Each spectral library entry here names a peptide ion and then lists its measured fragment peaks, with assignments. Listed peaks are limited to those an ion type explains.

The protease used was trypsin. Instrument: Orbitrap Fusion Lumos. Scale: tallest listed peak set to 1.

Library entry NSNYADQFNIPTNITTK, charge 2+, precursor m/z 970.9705
129.102 : 0.03 <y1-H2O>
130.086 : 0.02 <y1-NH3>
136.075 : 0.07 <immonium Y>
147.112 : 0.04 <y1>
174.087 : 0.02 <a2>
184.071 : 0.02 <b2-H2O>
185.056 : 0.03 <b2-NH3>
200.139 : 0.02 <int(NI-CO)>
202.082 : 0.28 <b2>
228.133 : 0.02 <int(NI)>
244.092 : 0.04 <int(DQ)>
248.161 : 0.04 <y2>
250.118 : 0.05 <int(NY-CO)>
278.113 : 0.05 <int(NY)>
295.139 : 0.05 <int(PTN-H2O)>
298.115 : 0.04 <b3-H2O>
299.097 : 0.05 <b3-NH3>
313.150 : 0.16 <int(PTN)>
315.130 : 0.02 <int(ADQ)>
316.124 : 0.13 <b3>
329.179 : 0.02 <int(TNI)>
349.152 : 0.03 <int(NYA)>
349.207 : 0.18 <y3>
365.144 : 0.02 <int(SNY)>
391.158 : 0.03 <int(DQF)>
426.233 : 0.14 <int(NIPT)>
451.193 : 0.04 <a4>
462.156 : 0.02 <b4-NH3>
462.289 : 0.06 <y4>
464.175 : 0.02 <int(NYAD)>
479.188 : 0.12 <b4>
505.201 : 0.06 <int(DQFN)>
527.281 : 0.06 <int(PTNIT)>
533.198 : 0.03 <b5-NH3>
550.219 : 0.03 <b5>
576.335 : 0.07 <y5>
628.332 : 0.02 <int(PTNITT)>
648.226 : 0.02 <b6-NH3>
665.252 : 0.03 <b6>
677.382 : 0.03 <y6>
756.422 : 0.05 <y7-H2O>
757.415 : 0.07 <y7-NH3>
774.434 : 1.00 <y7>
887.521 : 0.11 <y8>
1001.564 : 0.13 <y9>
1148.633 : 0.10 <y10>
1259.653 : 0.04 <y11-NH3>
1276.677 : 0.04 <y11>
1391.713 : 0.06 <y12>
1462.763 : 0.03 <y13>
Assignment confidence: almost certain, 99%

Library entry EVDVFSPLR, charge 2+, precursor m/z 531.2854
102.055 : 0.04 <a1>
120.081 : 0.24 <immonium F>
175.119 : 0.09 <y1>
183.149 : 0.01 <int(PL-CO)>
187.107 : 0.12 <int(VD-CO)>
201.123 : 0.42 <a2>
211.107 : 0.13 <b2-H2O>
211.144 : 0.02 <int(PL)>
215.102 : 0.04 <int(VD)>
229.118 : 0.06 <b2>
235.107 : 0.01 <int(FS)>
326.134 : 0.23 <b3-H2O>
344.144 : 0.10 <b3>
368.228 : 0.09 <y3-NH3>
385.255 : 0.15 <y3>
425.201 : 0.06 <b4-H2O>
443.215 : 0.01 <b4>
455.261 : 0.03 <y4-NH3>
472.287 : 0.41 <y4>
601.344 : 0.04 <y5-H2O>
602.335 : 0.02 <y5-NH3>
619.355 : 1.00 <y5>
718.423 : 0.23 <y6>
815.439 : 0.02 <y7-H2O>
833.450 : 0.74 <y7>
932.522 : 0.01 <y8>
Assignment confidence: almost certain, 99%

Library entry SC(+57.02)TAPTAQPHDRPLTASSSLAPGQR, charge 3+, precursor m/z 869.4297
175.118 : 0.02 <y1>
199.108 : 0.02 <int(PT)>
220.074 : 0.02 <a2>
248.070 : 0.08 <b2>
252.133 : 0.01 <int(TAP-H2O)>
270.143 : 0.01 <int(TAP)>
283.140 : 0.02 <int(PGQ)>
331.106 : 0.09 <b3-H2O>
349.117 : 0.06 <b3>
398.201 : 0.03 <int(PTAQ)>
402.145 : 0.04 <b4-H2O>
420.154 : 0.01 <b4>
440.223 : 0.05 <y4-NH3>
457.250 : 0.05 <y4>
528.288 : 0.02 <y5>
641.370 : 0.01 <y6>
846.939 : 0.01 <y16++>
886.957 : 0.02 <y17-NH3++>
902.459 : 0.03 <y9>
973.501 : 0.02 <y10>
1045.543 : 0.07 <y20++>
1171.591 : 0.01 <y23-NH3++>
1284.690 : 0.04 <y13>
1440.795 : 0.15 <y14>
1789.925 : 0.48 <y17>
1899.970 : 0.07 <y18-H2O>
1917.980 : 0.06 <y18>
1989.012 : 0.09 <y19>
2169.098 : 0.15 <y21-H2O>
2187.119 : 1.00 <y21>
2359.209 : 0.15 <y23>
Assignment confidence: almost certain, 99%